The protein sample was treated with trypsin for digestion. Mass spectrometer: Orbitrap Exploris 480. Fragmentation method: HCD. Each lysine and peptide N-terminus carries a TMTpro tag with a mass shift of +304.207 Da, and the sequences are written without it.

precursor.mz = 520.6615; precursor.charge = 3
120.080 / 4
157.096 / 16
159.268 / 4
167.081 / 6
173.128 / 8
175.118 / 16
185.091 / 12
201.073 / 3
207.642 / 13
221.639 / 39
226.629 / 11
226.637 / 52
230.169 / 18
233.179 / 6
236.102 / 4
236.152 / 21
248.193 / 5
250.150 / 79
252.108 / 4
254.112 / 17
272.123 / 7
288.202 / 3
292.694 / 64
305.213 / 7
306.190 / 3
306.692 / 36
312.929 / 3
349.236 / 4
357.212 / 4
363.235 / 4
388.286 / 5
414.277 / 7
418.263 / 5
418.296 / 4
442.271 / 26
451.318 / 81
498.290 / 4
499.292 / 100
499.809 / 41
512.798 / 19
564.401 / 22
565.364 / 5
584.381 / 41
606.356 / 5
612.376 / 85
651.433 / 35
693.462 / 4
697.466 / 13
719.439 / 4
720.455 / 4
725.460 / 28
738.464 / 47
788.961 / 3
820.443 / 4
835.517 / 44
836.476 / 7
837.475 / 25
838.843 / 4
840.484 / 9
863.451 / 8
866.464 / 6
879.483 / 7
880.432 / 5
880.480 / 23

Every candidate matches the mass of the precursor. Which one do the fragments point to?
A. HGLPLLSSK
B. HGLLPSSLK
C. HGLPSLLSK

Answer B: HGLLPSSLK. In terms of matched b and y ions, the counts are 8 for A, 14 for B and 8 for C.

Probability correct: 0.99
Peak labels: y1 at 451.318, y2 at 564.401, y3 at 651.433, y4 at 738.464, y5 at 835.517, y5++ at 418.263, b1 at 442.271, b1++ at 221.639, b2 at 499.292, b2++ at 250.150, b3 at 612.376, b3++ at 306.692, b4 at 725.460, b4++ at 363.235, y4-H2O at 720.455, a1 at 414.277, a3 at 584.381, a4 at 697.466, internal PS-CO at 157.096, internal PS-H2O at 167.081, internal PS at 185.091, internal PSS-H2O at 254.112, internal PSS at 272.123, whole tag at 305.213